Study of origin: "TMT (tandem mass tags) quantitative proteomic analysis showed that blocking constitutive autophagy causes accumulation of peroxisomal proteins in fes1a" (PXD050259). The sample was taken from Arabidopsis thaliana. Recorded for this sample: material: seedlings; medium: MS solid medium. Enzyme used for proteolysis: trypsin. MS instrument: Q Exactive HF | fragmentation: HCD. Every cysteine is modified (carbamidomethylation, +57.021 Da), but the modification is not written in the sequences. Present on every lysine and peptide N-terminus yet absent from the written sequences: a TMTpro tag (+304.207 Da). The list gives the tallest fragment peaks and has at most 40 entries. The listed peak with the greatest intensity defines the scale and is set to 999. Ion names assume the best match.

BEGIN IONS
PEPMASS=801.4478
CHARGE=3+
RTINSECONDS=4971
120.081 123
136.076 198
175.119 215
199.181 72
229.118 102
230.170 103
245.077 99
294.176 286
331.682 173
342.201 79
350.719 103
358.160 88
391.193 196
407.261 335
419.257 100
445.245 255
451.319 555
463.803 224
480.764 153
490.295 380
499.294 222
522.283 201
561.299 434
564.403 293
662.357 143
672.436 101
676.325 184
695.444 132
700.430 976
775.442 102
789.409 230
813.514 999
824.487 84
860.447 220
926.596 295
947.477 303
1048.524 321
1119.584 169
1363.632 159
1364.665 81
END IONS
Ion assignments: y1 +R 175.119, y3 +SE 391.193, y5 +AV 561.299, y6 +D 676.325, y7 +L 789.409, y8 +A 860.447, y9 +S 947.477, y10 +T 1048.524, y13 +DEA 1363.632, b1 +N 419.257, b2 +A 490.295, b4 +PI 700.430, b5 +L 813.514, b6 +I 926.596, a4 672.436, internal-LD 229.118, internal-DE 245.077, internal-ILD 342.201, internal-LDE 358.160
Candidate peptides:
* NAPILILDEATSALDAVSER 90%
PTMs: only the fixed ones | Molecular formula: C98[13C]7H177N25[15N]2O36 | Theoretical neutral mass: 2401.3025 Da | Precursor error: +7.9 ppm | Intensity explained: 58% | Bond coverage: 14 of 19 | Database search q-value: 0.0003
Apparently also in the isolation window: GHYLNATAGTCEEMIK, charge 3, m/z 801.75; its peaks: y1 451.319, b2 499.294, y2 564.403, b3 662.357, y3 695.444, b4 775.442, y4 824.487